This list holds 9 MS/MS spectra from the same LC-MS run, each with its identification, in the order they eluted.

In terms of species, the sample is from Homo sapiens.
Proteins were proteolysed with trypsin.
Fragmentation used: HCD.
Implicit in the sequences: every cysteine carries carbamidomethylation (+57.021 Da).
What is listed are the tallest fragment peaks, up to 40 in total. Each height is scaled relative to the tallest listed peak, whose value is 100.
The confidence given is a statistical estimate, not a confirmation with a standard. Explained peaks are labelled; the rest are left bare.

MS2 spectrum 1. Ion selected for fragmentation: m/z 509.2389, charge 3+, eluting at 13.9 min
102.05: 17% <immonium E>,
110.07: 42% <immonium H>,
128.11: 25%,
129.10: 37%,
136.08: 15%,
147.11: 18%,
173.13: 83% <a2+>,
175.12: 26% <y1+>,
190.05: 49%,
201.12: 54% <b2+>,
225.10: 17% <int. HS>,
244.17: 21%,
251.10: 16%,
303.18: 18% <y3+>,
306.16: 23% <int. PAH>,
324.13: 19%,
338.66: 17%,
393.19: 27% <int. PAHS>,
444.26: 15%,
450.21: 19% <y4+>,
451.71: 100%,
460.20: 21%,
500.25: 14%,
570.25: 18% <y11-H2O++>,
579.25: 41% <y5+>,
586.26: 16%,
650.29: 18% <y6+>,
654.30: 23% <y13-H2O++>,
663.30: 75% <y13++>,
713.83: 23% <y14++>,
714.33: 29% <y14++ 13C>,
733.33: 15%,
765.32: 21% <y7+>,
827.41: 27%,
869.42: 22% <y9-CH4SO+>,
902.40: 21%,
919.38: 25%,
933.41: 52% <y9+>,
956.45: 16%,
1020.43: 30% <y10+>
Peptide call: VTPAHSPADAEM[+15.9949]GAR, 99%
Calculated mass: 1524.6991 Da

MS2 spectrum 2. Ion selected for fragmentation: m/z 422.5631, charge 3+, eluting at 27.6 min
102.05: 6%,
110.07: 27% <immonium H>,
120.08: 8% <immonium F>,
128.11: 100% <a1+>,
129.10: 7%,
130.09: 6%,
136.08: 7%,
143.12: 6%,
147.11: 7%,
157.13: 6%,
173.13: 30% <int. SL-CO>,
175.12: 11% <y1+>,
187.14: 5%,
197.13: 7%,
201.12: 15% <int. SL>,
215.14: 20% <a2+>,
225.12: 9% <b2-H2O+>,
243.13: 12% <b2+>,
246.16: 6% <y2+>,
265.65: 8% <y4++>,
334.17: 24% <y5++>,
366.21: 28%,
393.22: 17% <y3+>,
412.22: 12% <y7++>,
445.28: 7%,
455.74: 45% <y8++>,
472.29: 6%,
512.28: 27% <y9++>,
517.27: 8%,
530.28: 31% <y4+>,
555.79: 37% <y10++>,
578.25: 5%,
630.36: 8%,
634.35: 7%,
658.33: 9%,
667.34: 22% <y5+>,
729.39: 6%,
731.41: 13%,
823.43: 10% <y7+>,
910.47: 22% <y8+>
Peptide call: [+42.0106]-ISLSGVHHFAR, 99%
Calculated mass: 1264.6677 Da

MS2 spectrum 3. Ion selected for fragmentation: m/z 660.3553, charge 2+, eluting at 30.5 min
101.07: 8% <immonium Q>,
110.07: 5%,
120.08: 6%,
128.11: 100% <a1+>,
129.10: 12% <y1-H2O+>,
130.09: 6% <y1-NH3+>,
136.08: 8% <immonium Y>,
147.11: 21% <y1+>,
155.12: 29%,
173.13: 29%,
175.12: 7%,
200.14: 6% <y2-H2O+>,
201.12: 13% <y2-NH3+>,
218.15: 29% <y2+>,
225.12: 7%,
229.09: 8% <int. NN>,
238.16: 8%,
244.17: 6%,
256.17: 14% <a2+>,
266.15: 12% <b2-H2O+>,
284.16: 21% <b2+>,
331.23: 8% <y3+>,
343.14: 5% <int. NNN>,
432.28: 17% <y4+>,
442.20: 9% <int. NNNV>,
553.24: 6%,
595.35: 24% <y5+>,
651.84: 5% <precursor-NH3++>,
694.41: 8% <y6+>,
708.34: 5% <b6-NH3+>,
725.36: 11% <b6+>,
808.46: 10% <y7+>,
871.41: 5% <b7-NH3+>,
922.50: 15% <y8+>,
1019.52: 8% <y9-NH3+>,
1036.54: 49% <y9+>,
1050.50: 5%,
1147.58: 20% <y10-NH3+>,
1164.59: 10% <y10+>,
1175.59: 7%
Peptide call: [+42.0106]-LQNNNVYTIAK, 90%
Calculated mass: 1318.6881 Da

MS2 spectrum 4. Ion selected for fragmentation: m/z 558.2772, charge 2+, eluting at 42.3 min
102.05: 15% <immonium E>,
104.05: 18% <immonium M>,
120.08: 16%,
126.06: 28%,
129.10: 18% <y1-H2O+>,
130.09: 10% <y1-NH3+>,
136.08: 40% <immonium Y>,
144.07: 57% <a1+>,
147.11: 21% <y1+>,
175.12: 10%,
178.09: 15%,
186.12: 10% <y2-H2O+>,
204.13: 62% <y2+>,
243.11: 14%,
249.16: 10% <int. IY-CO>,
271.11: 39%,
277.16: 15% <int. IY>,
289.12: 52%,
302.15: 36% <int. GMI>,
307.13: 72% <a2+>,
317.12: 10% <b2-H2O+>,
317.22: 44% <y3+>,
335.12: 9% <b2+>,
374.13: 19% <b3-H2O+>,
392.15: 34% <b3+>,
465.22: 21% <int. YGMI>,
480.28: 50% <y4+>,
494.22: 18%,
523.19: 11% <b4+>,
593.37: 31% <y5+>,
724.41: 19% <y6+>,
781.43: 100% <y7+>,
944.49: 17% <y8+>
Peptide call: [+42.0106]-EYGMIYLGK, 99%
Calculated mass: 1114.5369 Da

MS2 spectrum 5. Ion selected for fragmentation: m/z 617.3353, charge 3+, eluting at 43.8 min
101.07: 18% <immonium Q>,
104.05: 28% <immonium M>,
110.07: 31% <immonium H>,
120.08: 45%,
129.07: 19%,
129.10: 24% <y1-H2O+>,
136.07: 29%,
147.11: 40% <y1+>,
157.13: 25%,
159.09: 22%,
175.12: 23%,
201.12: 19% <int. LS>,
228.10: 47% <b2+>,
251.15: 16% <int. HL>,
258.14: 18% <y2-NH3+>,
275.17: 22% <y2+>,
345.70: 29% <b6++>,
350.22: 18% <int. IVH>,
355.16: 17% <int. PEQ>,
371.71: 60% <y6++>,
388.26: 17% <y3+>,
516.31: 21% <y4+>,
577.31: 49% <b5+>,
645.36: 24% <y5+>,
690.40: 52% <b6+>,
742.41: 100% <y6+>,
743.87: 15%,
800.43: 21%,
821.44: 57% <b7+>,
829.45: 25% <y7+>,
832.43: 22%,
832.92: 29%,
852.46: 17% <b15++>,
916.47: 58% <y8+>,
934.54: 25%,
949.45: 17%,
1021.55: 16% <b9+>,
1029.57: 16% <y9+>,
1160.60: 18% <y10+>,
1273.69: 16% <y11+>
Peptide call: [+42.0106]-ANIVHLMLSSPEQIQK, 99%
Calculated mass: 1848.9768 Da

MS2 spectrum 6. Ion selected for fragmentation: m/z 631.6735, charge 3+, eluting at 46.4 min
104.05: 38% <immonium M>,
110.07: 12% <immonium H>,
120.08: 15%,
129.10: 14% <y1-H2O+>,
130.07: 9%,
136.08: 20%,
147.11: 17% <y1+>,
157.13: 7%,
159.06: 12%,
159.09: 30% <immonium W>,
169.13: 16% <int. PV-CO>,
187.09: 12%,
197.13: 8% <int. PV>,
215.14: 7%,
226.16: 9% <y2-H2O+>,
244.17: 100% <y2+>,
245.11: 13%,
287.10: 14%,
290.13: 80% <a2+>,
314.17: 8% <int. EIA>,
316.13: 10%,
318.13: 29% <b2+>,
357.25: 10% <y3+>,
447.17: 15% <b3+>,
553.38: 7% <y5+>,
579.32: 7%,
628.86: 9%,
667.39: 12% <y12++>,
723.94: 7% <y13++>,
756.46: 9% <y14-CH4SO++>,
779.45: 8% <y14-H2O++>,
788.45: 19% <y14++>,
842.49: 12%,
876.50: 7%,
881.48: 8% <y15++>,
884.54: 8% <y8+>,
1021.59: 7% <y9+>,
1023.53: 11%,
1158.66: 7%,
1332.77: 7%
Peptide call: MWEIAIQHALM[+15.9949]PVIPK, 99%
Calculated mass: 1892.0052 Da

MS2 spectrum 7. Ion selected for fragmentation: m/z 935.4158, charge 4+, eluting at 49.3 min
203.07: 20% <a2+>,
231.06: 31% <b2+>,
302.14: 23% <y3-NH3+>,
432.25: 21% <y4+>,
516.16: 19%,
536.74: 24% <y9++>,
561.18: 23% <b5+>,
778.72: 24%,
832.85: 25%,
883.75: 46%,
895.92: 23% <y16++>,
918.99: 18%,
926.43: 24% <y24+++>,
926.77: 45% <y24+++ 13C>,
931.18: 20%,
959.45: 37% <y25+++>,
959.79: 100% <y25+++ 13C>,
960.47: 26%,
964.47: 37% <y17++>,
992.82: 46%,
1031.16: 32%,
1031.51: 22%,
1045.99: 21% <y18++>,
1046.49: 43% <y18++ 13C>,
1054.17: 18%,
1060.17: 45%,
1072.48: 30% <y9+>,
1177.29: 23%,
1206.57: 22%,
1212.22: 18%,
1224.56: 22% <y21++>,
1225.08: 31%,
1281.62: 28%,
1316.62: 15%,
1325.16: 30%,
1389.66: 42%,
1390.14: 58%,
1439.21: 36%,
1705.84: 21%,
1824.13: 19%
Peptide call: DDSNESDVVESLDEIYHTGTFAQIHEMQDLGDK as its M+1 isotope, 90%
Calculated mass: 3736.6323 Da

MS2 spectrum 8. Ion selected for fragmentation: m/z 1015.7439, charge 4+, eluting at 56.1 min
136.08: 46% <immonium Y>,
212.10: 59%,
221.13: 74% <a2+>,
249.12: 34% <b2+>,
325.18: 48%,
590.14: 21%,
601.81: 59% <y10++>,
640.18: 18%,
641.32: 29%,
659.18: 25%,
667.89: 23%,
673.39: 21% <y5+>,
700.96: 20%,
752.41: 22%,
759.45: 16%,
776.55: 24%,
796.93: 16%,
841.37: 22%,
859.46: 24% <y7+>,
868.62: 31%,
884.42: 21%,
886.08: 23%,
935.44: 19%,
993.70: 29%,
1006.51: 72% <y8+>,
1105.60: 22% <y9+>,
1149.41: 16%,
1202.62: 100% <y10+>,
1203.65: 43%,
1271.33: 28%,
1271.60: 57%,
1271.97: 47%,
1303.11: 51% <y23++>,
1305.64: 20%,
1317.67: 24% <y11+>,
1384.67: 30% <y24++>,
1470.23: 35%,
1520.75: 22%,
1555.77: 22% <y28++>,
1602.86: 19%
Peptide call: TFPNLYTLATGLYPESHGIVGNSM[+15.9949]YDPVFDATFHLR, 90%
Calculated mass: 4058.9513 Da

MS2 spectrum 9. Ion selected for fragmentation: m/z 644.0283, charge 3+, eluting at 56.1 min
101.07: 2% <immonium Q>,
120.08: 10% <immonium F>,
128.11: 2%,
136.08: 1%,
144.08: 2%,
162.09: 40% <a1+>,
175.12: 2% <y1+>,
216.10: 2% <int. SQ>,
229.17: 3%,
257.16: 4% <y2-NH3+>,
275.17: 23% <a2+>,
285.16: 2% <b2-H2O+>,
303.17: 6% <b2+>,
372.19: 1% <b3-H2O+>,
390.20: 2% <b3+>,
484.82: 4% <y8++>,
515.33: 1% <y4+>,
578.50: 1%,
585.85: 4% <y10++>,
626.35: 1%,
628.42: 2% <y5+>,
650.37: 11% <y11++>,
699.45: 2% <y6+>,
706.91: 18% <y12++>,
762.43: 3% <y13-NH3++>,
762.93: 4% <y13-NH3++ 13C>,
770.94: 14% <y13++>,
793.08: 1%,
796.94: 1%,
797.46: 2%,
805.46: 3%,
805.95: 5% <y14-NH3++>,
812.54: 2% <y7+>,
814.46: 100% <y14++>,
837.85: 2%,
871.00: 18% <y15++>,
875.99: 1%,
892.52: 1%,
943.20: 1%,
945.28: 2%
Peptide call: [+42.0106]-FLSQIESDRLALLQVR, 99%
Calculated mass: 1929.0684 Da